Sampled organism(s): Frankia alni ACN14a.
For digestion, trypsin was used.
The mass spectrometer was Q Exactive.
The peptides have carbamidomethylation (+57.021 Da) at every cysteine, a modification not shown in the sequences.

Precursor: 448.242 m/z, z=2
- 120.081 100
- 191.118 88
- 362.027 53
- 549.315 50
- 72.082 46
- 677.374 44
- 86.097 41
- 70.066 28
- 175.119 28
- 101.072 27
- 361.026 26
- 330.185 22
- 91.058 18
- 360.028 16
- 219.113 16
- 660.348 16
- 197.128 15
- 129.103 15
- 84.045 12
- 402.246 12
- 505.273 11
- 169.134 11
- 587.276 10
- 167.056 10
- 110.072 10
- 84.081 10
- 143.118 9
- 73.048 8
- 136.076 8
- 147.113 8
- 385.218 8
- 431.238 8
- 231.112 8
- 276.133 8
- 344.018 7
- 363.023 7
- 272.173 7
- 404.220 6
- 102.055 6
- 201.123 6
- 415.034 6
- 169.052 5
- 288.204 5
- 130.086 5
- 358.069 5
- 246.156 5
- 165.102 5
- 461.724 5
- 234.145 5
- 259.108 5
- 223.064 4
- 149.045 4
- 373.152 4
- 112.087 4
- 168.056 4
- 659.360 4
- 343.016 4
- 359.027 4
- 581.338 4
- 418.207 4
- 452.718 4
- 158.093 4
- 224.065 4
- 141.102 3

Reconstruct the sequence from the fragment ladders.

For precursor m/z 448.242 and charge 2+: neutral mass 894.469 Da.

For the y series, read from the C-terminus and start from water plus a proton (19.018):
y1 175.119: +156.101 = R
y2 288.204: +113.085 = L/I
y3 402.246: +114.042 = N
y4 549.315: +147.069 = F
y5 677.374: +128.059 = Q
From the end of the y ladder to the whole peptide (MH+): 218.10 = a gap that fits A + F (order open)

These singly charged ions give only part of the sequence: <218.10>QFNLR. L = Leu or Ile.

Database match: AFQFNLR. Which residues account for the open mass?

AF accounts for the 218.10 gap (calc. 218.106).
Total: 894.471 Da calculated, 894.469 Da from the precursor.

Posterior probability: 99%
Identified fragments: F immonium 120.081 | a2 191.118 | y4 549.315 | y5 677.374 | L/I immonium 86.097 | y1 175.119 | Q immonium 101.072 | b2 219.113 | y5-17 660.348 | Q-17 immonium 84.045 | y3 402.246 | y3-17 385.218 | internal FQ 276.133 | y2 288.204 | R-17 immonium 112.087 | y1-17 158.093